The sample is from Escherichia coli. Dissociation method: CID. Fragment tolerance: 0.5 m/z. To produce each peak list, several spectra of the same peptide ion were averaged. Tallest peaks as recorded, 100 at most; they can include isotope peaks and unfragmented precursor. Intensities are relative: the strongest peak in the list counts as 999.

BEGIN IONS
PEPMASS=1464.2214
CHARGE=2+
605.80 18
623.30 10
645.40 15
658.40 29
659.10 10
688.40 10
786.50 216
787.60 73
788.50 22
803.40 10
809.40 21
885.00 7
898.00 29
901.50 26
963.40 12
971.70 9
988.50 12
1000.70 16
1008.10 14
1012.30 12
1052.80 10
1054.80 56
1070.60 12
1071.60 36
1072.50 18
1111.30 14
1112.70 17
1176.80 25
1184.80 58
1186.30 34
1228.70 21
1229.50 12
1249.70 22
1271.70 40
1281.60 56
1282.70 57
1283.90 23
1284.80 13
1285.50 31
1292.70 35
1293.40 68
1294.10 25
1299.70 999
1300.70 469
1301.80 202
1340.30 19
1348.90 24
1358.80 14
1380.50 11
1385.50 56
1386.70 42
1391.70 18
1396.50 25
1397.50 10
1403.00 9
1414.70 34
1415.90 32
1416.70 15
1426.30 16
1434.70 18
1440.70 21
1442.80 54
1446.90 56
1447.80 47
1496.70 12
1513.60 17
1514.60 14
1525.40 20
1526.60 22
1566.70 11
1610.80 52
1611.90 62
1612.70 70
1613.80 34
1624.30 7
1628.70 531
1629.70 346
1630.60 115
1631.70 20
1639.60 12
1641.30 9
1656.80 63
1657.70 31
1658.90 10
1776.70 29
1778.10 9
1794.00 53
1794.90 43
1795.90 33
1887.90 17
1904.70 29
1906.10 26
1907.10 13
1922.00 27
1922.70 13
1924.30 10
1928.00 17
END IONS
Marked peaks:
658.40,y6
786.50,y7
901.50,y8
1071.60,y10
1299.70,y12
1414.70,y13
1656.80,y15
1794.00,y16
1922.00,y17
1271.70,b10
1385.50,b11
1628.70,b13
1281.60,y12-H2O
1282.70,y12-NH3
1610.80,b13-H2O
787.60,y7 13C
1072.50,y10 13C
1300.70,y12 13C
1386.70,b11 13C
1611.90,b13-H2O 13C
1629.70,b13 13C
1657.70,y15 13C
1794.90,y16 13C
Peptide: ITESEFLWQHNQDPMAVDKLAEGIR (prob. 0.99)
Modifications: none; Calculated monoisotopic mass: 2926.4283 Da; Share of listed intensity explained: 64%; Bond coverage: 10 of 24; Taxon: Escherichia coli; Order taken from the database: I1-W8, P14-M15, A16-V17, L20-R25